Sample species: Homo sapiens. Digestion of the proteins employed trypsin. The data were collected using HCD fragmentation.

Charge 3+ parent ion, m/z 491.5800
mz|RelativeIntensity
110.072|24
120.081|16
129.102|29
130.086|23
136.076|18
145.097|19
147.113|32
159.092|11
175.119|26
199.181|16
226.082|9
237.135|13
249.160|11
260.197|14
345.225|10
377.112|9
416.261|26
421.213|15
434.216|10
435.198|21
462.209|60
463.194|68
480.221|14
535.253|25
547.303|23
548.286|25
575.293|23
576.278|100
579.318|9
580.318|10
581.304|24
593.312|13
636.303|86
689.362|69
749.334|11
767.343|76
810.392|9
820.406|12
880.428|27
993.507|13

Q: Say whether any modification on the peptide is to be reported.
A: Yes, the peptide bears deamidation on N9 and carbamidomethylation on C10.

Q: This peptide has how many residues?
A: Residue count: 12.

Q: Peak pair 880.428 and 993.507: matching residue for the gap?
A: Spacing 113.079 -> leucine or isoleucine (L/I), residue mass 113.084.

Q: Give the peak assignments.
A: 147.113 = y1, 260.197 = y2, 535.253 = y4, 636.303 = y5, 767.343 = y6, 880.428 = y7, 993.507 = y8, 480.221 = b4, 129.102 = y1-H2O, 130.086 = y1-NH3, 749.334 = y6-H2O, 226.082 = b2-H2O, 462.209 = b4-H2O, 463.194 = b4-NH3, 575.293 = b5-H2O, 576.278 = b5-NH3, 689.362 = b6-NH3, 820.406 = b7-NH3, 237.135 = internal-VH, 377.112 = internal-TN[Deamidated]C[Carbamidomethyl], 110.072 = immonium H

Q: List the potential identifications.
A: QDVHLLMTN[Deamidated]C[Carbamidomethyl]IK (high, 99%)